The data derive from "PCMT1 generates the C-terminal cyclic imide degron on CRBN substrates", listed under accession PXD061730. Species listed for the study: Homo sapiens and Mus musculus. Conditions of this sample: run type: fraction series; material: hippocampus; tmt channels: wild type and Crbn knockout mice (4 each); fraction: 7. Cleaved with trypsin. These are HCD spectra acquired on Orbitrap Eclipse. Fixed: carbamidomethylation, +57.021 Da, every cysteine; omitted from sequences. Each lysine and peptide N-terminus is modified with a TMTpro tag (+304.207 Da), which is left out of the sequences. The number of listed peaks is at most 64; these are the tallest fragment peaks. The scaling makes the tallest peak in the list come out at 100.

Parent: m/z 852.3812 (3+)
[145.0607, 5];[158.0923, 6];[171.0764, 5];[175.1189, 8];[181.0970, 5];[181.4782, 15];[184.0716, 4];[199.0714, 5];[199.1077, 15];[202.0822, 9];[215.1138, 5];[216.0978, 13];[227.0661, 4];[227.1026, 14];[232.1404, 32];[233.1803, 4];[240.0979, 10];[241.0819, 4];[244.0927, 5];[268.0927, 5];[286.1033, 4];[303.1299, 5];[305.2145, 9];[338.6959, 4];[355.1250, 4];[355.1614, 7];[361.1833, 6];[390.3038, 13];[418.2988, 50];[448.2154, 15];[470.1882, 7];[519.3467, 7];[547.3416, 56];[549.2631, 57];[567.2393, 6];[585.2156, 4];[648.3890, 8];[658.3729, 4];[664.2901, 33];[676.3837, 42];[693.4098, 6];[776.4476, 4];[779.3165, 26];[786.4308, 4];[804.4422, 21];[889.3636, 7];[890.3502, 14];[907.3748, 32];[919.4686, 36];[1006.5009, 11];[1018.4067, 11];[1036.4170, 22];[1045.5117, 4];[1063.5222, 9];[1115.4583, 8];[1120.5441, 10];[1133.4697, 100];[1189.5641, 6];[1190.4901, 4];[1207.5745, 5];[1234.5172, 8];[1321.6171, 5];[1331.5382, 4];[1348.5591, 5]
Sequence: LEEQDSGGSNTPEQDDTSEGR
Confidence in the match: near certain
Elemental formula: C94[13C]7H160N28[15N]2O47; Intensity explained: 92%; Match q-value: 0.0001; Organism: Mus musculus; Residues the ladder does not order: none
Labelled peaks:
175.1189,y1+
232.1404,y2+
361.1833,y3+
181.0970,y3++
448.2154,y4+
549.2631,y5+
664.2901,y6+
779.3165,y7+
907.3748,y8+
1036.4170,y9+
1133.4697,y10+
567.2393,y10++
1234.5172,y11+
1348.5591,y12+
418.2988,b1+
547.3416,b2+
676.3837,b3+
804.4422,b4+
919.4686,b5+
1006.5009,b6+
1063.5222,b7+
1120.5441,b8+
1207.5745,b9+
1321.6171,b10+
158.0923,y1-NH3+
215.1138,y2-NH3+
216.0978,y4-NH3++
889.3636,y8-H2O+
890.3502,y8-NH3+
1018.4067,y9-H2O+
1115.4583,y10-H2O+
1331.5382,y12-NH3+
658.3729,b3-H2O+
786.4308,b4-H2O+
1045.5117,b7-H2O+
1189.5641,b9-H2O+
390.3038,a1+
519.3467,a2+
648.3890,a3+
776.4476,a4+
145.0607,int(SG)
184.0716,int(SN-H2O)
199.1077,int(TP)
202.0822,int(SN)
227.1026,int(PE)
244.0927,int(QD)
303.1299,int(SNT)
355.1614,int(PEQ)
470.1882,int(PEQD)
585.2156,int(PEQDD)
305.2145,tag ion